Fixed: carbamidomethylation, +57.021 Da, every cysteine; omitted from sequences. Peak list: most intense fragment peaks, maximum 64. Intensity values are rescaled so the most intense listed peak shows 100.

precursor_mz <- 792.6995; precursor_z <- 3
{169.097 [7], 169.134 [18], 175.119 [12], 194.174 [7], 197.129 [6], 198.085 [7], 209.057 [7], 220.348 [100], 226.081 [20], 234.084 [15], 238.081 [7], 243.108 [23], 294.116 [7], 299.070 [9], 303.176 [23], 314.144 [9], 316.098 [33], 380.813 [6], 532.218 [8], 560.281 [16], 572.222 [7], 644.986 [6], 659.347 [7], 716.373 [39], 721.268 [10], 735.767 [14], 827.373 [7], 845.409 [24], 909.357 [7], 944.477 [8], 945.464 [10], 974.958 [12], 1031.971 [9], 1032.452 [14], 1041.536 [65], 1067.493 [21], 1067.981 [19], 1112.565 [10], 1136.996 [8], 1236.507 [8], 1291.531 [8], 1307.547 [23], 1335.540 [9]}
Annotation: nothing assigned
Candidate sequences: no reliable match

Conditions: Digestion protease: trypsin. The spectra come from Q Exactive HF, and fragmentation was by HCD.